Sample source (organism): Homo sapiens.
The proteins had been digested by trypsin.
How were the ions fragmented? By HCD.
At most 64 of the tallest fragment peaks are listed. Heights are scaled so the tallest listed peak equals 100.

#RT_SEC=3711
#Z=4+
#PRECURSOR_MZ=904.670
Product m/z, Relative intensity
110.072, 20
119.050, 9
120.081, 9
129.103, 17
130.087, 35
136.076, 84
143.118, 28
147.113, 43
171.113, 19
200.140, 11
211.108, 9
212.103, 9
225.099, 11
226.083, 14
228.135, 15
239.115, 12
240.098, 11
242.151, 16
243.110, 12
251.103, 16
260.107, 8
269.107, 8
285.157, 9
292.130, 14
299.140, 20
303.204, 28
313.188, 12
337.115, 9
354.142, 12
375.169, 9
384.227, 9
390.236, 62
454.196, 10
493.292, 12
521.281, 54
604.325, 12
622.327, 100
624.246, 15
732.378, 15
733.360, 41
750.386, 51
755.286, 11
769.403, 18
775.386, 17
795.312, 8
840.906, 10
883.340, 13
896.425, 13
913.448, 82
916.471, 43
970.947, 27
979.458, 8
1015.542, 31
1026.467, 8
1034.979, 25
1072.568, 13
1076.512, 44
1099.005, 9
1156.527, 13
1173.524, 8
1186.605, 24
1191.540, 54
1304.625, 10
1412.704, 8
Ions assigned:
- y1, 147.11
- y3, 303.20
- y4, 390.24
- y7, 750.39
- y8, 913.45
- y9, 1076.51
- y10, 1191.54
- y11, 1304.63
- b2, 171.11
- b3, 242.15
- b4, 313.19
- b5, 384.23
- b6, 521.28
- b7, 622.33
- b8, 769.40
- b9, 916.47
- b10, 1015.54
- b11, 1072.57
- b12, 1186.61
- b14, 1412.70
- b15^2, 775.39
- b16^2, 840.91
- b18^2, 970.95
- b19^2, 1034.98
- b20^2, 1099.01
- y1-H2O, 129.10
- y1-NH3, 130.09
- y7-H2O, 732.38
- y7-NH3, 733.36
- y8-NH3, 896.43
- y10-H2O, 1173.52
- b7-H2O, 604.33
- b19-NH3^2, 1026.47
- a2, 143.12
- a6, 493.29
- int. NL-CO, 200.14
- int. NP, 212.10
- int. NL, 228.14
- int. HT, 239.12
- int. QN, 243.11
- int. MQ, 260.11
- int. HM, 269.11
- int. YQ, 292.13
- int. MSGV, 375.17
- int. PEHME, 624.25
- int. PEHMEM, 755.29
- imm H, 110.07
- imm F, 120.08
- imm Y, 136.08
Leading candidate: AVAAAHTFFVGNPEHMEMQQNLDYYQTMSGVK isolated at M+1
How sure: tentative
Could also be: AVAAAHTFFVGNPEHMEMQQN[Deamidated]LDYYQTMSGVK (doubtful)
Species: Homo sapiens
Observed mass: 3614.651 Da (M+1 peak)